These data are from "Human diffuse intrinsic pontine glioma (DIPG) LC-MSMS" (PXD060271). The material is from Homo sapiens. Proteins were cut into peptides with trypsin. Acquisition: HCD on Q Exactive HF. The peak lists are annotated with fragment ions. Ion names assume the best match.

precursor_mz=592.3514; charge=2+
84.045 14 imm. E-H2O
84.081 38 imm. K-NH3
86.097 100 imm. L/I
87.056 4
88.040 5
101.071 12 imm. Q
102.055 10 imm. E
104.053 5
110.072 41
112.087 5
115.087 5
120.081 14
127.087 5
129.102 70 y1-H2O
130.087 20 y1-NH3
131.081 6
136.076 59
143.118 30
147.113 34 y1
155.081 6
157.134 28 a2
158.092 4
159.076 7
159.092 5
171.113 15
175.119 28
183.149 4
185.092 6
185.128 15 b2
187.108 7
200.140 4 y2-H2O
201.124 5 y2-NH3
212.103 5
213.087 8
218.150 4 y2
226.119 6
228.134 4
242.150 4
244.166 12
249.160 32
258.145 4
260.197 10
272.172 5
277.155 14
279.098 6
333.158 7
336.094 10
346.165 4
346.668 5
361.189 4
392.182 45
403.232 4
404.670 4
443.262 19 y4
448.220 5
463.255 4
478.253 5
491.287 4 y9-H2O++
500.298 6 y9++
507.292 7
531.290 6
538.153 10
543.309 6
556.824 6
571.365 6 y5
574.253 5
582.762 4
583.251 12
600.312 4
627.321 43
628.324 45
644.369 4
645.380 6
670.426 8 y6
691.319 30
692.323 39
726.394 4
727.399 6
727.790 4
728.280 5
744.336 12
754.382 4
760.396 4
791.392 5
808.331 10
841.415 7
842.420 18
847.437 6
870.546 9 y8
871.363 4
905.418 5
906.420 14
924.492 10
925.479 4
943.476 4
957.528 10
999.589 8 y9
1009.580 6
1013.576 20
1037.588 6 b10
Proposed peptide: AIESLVKPQAK (confidence 0.90)
Mass error: -7.6 ppm
Intensity explained: 33%
Source protein: Sterol regulatory element-binding protein 2 (SREBF2, Q12772)
Order not shown by the fragments: A1-I2, S4-L5, P8-Q9